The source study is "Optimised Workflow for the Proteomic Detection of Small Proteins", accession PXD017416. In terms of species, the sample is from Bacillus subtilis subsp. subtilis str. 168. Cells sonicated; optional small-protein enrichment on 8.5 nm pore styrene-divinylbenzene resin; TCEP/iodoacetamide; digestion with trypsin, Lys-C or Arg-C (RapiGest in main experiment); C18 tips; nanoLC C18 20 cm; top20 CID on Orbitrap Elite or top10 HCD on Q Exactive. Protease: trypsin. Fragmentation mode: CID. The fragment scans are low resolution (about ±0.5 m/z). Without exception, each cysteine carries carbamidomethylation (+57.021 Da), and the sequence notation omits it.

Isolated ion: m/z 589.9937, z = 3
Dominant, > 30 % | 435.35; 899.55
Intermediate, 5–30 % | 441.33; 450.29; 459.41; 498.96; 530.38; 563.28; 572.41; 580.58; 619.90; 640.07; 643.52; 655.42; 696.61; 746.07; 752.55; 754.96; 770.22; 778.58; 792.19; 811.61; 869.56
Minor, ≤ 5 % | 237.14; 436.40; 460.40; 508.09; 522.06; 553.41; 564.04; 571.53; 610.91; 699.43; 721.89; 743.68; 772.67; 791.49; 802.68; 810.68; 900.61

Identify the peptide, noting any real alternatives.
TYLHLAAEPELAQALK
Match confidence: 0.99
Alternatives: -

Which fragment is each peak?
- y4, 459.41
- y5, 530.38
- y6, 643.52
- y8, 869.56
- y8^2, 435.35
- b6, 699.43
- b8, 899.55
- b8^2, 450.29
- b9^2, 498.96
- b10^2, 563.28
- b11^2, 619.90
- b12^2, 655.42
- b14^2, 754.96
- b15^2, 811.61
- b11-H2O^2, 610.91
- b14-H2O^2, 746.07
- a2, 237.14
- y4-H2O or b8-H2O^2, 441.33
- b8 M+1, 900.61

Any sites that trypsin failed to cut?
Zero.